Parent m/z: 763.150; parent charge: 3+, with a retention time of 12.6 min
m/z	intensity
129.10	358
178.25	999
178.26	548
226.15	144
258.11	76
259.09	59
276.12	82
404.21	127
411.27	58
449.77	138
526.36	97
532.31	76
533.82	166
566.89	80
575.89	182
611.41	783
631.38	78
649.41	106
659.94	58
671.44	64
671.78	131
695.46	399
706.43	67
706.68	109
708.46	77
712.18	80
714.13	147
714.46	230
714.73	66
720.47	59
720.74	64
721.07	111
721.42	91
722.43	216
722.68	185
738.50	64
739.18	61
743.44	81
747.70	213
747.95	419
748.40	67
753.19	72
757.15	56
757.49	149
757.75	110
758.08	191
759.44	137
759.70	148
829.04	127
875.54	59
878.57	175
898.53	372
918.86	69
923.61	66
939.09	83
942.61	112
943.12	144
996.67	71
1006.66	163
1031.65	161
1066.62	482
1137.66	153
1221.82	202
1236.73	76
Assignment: PKGKKAKGKKVAPAPAVVKKQE
P(correct): 99%
Competing matches: none
Molecular formula: C104H187N31O26; Theoretical neutral mass: 2286.4264 Da; Intensity explained: 49%; Bond coverage: 13 of 21; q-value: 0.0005; Species: Homo sapiens; Observed mass: 2286.428 Da
Explained peaks:
129.10	358	unassigned
178.25	999	unassigned
178.26	548	unassigned
226.15	144	b(2)
258.11	76	y(2)-H2O
259.09	59	y(2)-NH3
276.12	82	y(2)
404.21	127	y(3)
411.27	58	b(4)
449.77	138	y(8)++
526.36	97	b(10)++
532.31	76	y(4)
533.82	166	y(10)++
566.89	80	b(11)-H2O++
575.89	182	b(11)++
611.41	783	b(12)++
631.38	78	y(5)
649.41	106	unassigned
659.94	58	b(13)++
671.44	64	unassigned
671.78	131	unassigned
695.46	399	b(14)++
706.43	67	unassigned
706.68	109	unassigned
708.46	77	unassigned
712.18	80	unassigned
714.13	147	unassigned
714.46	230	unassigned
714.73	66	unassigned
720.47	59	unassigned
720.74	64	unassigned
721.07	111	unassigned
721.42	91	unassigned
722.43	216	unassigned
722.68	185	unassigned
738.50	64	b(7)
739.18	61	unassigned
743.44	81	unassigned
747.70	213	unassigned
747.95	419	unassigned
748.40	67	unassigned
753.19	72	unassigned
757.15	56	prec-H2O+++
757.49	149	prec-H2O+++ iso1
757.75	110	unassigned
758.08	191	unassigned
759.44	137	unassigned
759.70	148	unassigned
829.04	127	b(17)++
875.54	59	unassigned
878.57	175	b(18)++
898.53	372	y(8)
918.86	69	unassigned
923.61	66	b(9)
939.09	83	y(18)++
942.61	112	b(19)++
943.12	144	b(19)++ iso1
996.67	71	unassigned
1006.66	163	b(20)++
1031.65	161	y(20)++
1066.62	482	y(10)
1137.66	153	y(11)
1221.82	202	b(12)
1236.73	76	y(12)

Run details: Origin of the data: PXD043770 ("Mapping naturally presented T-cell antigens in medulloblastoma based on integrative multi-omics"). Species sampled: Homo sapiens. Experimental condition: material: brain tumor tissue; clinical group: medulloblastoma; extract: HLA class II immunoprecipitation (Tü39 and L243). No protease step here; the peptides were measured undigested. Note that the data were acquired on Orbitrap Fusion Lumos with HCD fragmentation.